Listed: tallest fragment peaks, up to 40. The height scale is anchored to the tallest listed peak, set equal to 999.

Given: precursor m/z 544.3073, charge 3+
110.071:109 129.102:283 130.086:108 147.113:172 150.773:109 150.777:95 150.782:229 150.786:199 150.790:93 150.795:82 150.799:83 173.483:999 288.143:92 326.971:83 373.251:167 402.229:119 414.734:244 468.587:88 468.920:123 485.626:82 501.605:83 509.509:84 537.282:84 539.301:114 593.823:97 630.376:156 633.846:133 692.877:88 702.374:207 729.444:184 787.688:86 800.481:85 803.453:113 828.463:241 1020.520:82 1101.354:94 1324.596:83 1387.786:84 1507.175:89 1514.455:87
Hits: {"KVHTVTHPGDLWLK": 0.90}
Molecular formula: C76H119N21O19; Matched intensity: 35%; Backbone bonds with an ion: 5 of 13; Order taken from the database: T4-H7, P8-L13
Identified fragments: 147.113 is y1 +K, 828.463 is y7, 414.734 is y7^2, 633.846 is y11^2, 702.374 is y12^2 +H, 468.587 is y12^3, 501.605 is y13^3 +V, 803.453 is b7, 402.229 is b7^2, 129.102 is y1-18, 130.086 is y1-17, 110.071 is immonium H, 468.920 is y12^3+i

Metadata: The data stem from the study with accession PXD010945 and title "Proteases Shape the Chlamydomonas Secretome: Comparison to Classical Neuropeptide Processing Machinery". The material is from Chlamydomonas reinhardtii. Sample details: material: soluble secretome of mating gametes; extract: SDS-PAGE gel slice, tryptic digest. Proteins were digested with trypsin. Spectra were recorded on Orbitrap Fusion using HCD fragmentation.